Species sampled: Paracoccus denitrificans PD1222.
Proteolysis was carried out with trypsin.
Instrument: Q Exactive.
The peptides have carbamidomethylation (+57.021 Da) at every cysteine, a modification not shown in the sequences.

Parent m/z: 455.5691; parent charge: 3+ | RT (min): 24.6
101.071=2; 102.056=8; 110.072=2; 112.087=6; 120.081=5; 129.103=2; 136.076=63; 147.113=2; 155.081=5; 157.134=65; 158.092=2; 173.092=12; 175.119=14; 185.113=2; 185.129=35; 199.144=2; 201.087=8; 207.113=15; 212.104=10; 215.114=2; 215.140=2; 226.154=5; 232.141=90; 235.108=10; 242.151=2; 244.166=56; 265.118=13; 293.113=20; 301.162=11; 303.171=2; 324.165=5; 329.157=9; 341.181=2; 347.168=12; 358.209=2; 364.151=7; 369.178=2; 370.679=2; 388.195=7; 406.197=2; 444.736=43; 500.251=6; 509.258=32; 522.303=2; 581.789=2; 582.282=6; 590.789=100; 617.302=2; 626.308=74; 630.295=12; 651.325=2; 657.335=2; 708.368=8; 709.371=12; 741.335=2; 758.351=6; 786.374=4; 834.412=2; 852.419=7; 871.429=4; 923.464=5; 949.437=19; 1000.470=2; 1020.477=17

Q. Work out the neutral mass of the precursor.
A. Evaluating 3 × (m/z − 1.00728) gives 1363.685 Da.

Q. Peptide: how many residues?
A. 12 residues in total.

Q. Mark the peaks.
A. 175.119 y1 +R, 232.141 y2 +G, 347.168 y3 +D, 324.165 y6 2+ +SGR, 388.195 y7 2+ +Q, 444.736 y8 2+ +L, 509.258 y9 2+ +E, 590.789 y10 2+ +Y, 626.308 y11 2+ +A, 185.129 b2 +IA, 158.092 y1-NH3, 215.114 y2-NH3, 329.157 y3-H2O, 630.295 y6-NH3, 758.351 y7-NH3, 500.251 y9-H2O 2+, 581.789 y10-H2O 2+, 582.282 y10-NH3 2+, 617.302 y11-H2O 2+, 157.134 a2, 207.113 AY-CO internal, 235.108 AY internal, 242.151 LQ internal, 265.118 YE-CO internal, 293.113 YE internal, 301.162 SGR internal, 364.151 AYE internal, 406.197 YEL internal, 101.071 immonium Q, 102.056 immonium E, 112.087 immonium R-NH3, 136.076 immonium Y

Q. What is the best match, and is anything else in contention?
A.
- IAYELQSGRDGR	99%